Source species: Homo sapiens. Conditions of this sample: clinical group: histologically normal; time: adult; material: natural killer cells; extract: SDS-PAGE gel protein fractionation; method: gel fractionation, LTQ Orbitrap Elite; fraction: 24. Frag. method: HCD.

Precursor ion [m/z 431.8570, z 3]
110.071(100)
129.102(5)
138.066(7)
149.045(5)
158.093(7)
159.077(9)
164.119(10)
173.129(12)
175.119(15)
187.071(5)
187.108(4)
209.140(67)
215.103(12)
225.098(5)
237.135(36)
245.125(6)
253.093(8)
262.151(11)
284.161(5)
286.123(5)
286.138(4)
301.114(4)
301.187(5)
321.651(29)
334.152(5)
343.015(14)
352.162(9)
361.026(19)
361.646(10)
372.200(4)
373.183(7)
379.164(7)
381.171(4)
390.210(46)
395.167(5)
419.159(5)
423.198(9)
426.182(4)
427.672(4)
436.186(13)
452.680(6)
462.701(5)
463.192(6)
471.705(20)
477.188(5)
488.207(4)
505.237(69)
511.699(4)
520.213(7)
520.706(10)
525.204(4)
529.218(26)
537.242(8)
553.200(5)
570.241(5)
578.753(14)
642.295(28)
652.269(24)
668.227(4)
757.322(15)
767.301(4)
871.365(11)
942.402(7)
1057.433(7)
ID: HVDANDHDQSR
Posterior probability: 0.99
Mods: none
Calculated monoisotopic mass: 1292.5494 Da
Matched intensity: 84%
Bond coverage: 10 of 10
Ions assigned:
110.071(100) imm. H
129.102(5) none
138.066(7) none
149.045(5) none
158.093(7) y1-17
159.077(9) int DA-28
164.119(10) none
173.129(12) none
175.119(15) y1
187.071(5) int DA
187.108(4) int VD-28
209.140(67) a2
215.103(12) int VD
225.098(5) int DH-28
237.135(36) b2
245.125(6) y2-17
253.093(8) int DH
262.151(11) y2
284.161(5) none
286.123(5) none
286.138(4) int VDA
301.114(4) int DAN
301.187(5) none
321.651(29) y5^2
334.152(5) b3-18
343.015(14) none
352.162(9) b3
361.026(19) none
361.646(10) none
372.200(4) y3-18
373.183(7) y3-17
379.164(7) y6^2
381.171(4) none
390.210(46) y3
395.167(5) b7^2
419.159(5) none
423.198(9) b4
426.182(4) parent-17^3
427.672(4) y7-17^2
436.186(13) y7^2
452.680(6) b8^2
462.701(5) y8-18^2
463.192(6) y8-17^2
471.705(20) y8^2
477.188(5) none
488.207(4) y4-17
505.237(69) y4
511.699(4) none
520.213(7) b5-17
520.706(10) y9-17^2
525.204(4) none
529.218(26) y9^2
537.242(8) b5
553.200(5) none
570.241(5) y10-17^2
578.753(14) y10^2
642.295(28) y5
652.269(24) b6
668.227(4) none
757.322(15) y6
767.301(4) none
871.365(11) y7
942.402(7) y8
1057.433(7) y9